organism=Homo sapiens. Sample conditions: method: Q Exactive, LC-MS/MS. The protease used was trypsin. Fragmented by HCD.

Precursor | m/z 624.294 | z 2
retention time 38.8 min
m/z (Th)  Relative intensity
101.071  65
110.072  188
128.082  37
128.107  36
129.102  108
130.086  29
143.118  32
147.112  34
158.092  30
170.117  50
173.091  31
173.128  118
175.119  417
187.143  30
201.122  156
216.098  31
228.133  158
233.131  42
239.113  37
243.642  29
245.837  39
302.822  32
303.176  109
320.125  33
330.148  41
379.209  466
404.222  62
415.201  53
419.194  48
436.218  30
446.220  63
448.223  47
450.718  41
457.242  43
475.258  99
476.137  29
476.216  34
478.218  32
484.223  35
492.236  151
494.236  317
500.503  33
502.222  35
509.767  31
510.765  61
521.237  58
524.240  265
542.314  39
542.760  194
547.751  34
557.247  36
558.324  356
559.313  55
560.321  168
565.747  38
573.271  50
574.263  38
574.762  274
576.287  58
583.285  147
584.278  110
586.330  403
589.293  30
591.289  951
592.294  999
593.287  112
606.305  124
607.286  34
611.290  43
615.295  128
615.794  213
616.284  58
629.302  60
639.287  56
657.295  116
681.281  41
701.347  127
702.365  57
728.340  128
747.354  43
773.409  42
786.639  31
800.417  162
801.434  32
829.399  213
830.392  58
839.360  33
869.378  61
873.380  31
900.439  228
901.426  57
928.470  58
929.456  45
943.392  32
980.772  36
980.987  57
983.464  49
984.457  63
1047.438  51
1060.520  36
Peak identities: y1 +R 175.119 | y3 +GF 379.209 | y4 +D 494.236 | y5 +P 591.289 | y6 +H 728.340 | y7 +T 829.399 | y7^2 415.201 | y8 +A 900.439 | y8^2 450.718 | y9^2 +M[+15.9949] 524.240 | y10^2 +T 574.762 | b2 +VT 201.122 | b4 +M[+15.9949]A 419.194 | b6 +TH 657.295 | b8 +PD 869.378 | y1-NH3 158.092 | y4-H2O 476.216 | y5-H2O 573.271 | y5-NH3 574.263 | y9-CH4SO 983.464 | y9-CH4SO^2 492.236 | y10-CH4SO^2 542.760 | y10-H2O^2 565.747 | b3-H2O 330.148 | b6-H2O 639.287 | a2 173.128 | precursor-CH4SO^2 592.294 | precursor-H2O^2 615.295 | precursor-NH3^2 615.794 | AT internal 173.091 | TH internal 239.113 | TM[+15.9949]A internal 320.125 | H immonium 110.072
Hits:
- VTM[+15.9949]ATHPDGFR - 99%
Mods: oxidation on M3
Formula: C53H82N16O17S
Calculated monoisotopic mass: 1246.5765 Da
Matched intensity: 58%
Protein: Aspartate dehydrogenase domain-containing protein (ASPDH, A6ND91)
Position in protein: 148-158
Neutral mass: 1246.573 Da
Residues whose order the peaks leave open: G9-F10